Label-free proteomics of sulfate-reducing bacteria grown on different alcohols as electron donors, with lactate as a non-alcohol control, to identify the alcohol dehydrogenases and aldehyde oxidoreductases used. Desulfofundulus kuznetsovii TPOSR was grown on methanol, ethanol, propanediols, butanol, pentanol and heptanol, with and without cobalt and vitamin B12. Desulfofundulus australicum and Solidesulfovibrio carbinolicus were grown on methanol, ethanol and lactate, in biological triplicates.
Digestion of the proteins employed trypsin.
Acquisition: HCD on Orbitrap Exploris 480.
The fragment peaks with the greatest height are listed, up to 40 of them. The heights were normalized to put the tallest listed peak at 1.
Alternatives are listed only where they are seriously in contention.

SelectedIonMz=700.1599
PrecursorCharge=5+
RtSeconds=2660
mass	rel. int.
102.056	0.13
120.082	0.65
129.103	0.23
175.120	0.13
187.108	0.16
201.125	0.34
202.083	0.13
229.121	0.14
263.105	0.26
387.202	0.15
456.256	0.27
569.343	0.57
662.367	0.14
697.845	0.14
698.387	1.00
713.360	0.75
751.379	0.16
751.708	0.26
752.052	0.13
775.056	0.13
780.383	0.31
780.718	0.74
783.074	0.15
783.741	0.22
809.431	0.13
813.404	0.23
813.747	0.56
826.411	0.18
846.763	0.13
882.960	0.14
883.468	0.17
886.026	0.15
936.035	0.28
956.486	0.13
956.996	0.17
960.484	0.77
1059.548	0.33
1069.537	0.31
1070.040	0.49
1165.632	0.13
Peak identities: 175.120 (y1 +R), 387.202 (y3 +PD), 662.367 (y5 +FK), 809.431 (y6 +F), 697.845 (y12++), 826.411 (y14++ +KE), 882.960 (y15++ +L), 956.486 (y16++ +F), 1069.537 (y18++ +PE), 713.360 (y18+++), 751.379 (y19+++ +N), 780.383 (y20+++ +S), 813.404 (y21+++ +V), 456.256 (b4), 569.343 (b5 +I), 698.387 (b6 +E), 960.484 (b8 +FD), 1059.548 (b9 +V), 187.108 (internal VS), 202.083 (internal SN), 263.105 (internal FD), 102.056 (immonium E), 120.082 (immonium F), 751.708 (y19+++ M+1), 780.718 (y20+++ M+1), 883.468 (y15++ M+1), 1070.040 (y18++ M+1)
What it could be: {"RGELIEFDVVSNPEFLKEGDAINDFFKPDR": 0.99}
Modifications: none; Elemental formula: C158H238N40O50; Intensity explained: 76%; Bonds covered: 16 of 29; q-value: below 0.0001; Source protein: UDP-glucose 6-dehydrogenase (C3Y92_12650, A0A4P6I2H5); Location: 141-170